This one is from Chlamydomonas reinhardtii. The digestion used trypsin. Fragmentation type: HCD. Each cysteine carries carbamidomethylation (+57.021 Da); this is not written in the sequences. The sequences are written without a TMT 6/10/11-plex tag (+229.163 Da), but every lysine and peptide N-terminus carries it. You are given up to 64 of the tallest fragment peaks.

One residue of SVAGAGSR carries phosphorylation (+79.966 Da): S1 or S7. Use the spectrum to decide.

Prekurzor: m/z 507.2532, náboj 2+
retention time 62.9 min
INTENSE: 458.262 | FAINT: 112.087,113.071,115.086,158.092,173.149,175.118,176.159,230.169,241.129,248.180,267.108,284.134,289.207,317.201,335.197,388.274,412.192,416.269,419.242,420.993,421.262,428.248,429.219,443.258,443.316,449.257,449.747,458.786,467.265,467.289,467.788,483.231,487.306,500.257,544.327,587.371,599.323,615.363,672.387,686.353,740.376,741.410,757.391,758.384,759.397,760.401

The modification is located at S7, i.e. SVAGAGS(+79.97)R. Ion(s) b3 at 487.306, b4 at 544.327 and b5 at 615.363: match for S7, no match for S1.

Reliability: 99%
Ions assigned: 458.262 = prec-H3PO4++ | 544.327 = b4 | 230.169 = tag ion | 175.118 = y1 | 615.363 = b5 | 487.306 = b3 | 317.201 = b1 | 158.092 = y1-NH3 | 416.269 = b2 | 112.087 = Imm-R-NH3 | 599.323 = y7-H3PO4 | 587.371 = a5 | 500.257 = y6-H3PO4 | 289.207 = a1 | 388.274 = a2 | 429.219 = y5-H3PO4 | 672.387 = b6 | 741.410 = b7-H3PO4